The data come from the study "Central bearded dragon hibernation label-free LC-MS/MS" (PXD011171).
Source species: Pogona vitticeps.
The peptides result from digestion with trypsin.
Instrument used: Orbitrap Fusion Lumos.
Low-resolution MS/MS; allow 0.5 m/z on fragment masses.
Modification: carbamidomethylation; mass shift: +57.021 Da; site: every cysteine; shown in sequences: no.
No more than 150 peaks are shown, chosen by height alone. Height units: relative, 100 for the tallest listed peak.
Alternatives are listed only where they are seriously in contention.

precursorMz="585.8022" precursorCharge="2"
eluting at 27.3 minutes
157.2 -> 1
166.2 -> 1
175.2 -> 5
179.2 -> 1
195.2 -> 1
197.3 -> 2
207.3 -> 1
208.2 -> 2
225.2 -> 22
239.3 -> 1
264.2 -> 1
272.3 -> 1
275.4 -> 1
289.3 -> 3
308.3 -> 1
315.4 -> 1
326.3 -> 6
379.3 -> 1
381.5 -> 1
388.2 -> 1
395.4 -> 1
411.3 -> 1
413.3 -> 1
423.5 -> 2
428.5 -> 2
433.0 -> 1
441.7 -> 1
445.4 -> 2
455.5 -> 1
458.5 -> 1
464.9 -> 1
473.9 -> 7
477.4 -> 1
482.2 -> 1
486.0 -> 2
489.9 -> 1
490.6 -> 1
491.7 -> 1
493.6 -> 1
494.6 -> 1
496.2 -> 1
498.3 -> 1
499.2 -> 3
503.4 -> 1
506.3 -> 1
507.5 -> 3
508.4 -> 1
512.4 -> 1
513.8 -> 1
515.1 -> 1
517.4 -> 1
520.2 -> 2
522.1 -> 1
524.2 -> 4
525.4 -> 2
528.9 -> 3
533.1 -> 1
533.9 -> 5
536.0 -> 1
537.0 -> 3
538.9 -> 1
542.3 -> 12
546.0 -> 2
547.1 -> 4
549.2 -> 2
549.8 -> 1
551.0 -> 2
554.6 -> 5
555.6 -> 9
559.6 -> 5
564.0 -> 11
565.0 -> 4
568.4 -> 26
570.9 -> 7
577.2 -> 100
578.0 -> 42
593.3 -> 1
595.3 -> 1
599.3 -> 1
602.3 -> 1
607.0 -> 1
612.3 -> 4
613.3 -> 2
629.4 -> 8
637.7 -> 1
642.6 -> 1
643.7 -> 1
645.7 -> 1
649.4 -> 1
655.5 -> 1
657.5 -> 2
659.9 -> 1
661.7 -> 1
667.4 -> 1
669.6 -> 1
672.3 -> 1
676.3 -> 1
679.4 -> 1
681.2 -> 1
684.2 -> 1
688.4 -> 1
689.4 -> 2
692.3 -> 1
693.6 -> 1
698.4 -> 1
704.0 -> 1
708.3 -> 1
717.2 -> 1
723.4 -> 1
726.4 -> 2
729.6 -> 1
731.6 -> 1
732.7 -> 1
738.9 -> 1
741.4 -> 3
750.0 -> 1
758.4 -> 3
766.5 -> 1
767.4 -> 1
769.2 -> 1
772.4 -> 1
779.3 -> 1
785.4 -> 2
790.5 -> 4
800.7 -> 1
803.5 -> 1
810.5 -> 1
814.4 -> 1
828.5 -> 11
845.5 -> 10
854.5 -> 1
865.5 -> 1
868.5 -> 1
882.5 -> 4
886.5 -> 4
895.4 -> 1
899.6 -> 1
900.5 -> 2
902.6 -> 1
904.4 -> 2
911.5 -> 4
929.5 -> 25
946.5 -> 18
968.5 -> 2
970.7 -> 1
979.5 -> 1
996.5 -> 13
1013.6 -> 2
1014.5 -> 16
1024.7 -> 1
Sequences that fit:
* SHTSEAIRNR (0.99)
Mods: none
Formula: C46H79N19O17
Monoisotopic mass: 1169.5901 Da
Explained intensity: 50%
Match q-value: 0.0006
Protein's organism: Pogona vitticeps
Measured neutral mass: 1169.590 Da
Stretches of unproven order: S1-H2, A6-I7
Marked peaks: y1 (175.2), a2 (197.3), b2 (225.2), y2 (289.3), b3 (326.3), y8 2+ (473.9), b5-H2O (524.2), b5-H2O isotope (525.4), b5 (542.3), prec-H2O 2+ (577.2), y5-NH3 (612.3), y5 (629.4), b7 (726.4), y6-NH3 (741.4), y6 (758.4), y7-NH3 (828.5), y7 (845.5), b8 (882.5), y8-NH3 (929.5), y8 (946.5), b9 (996.5)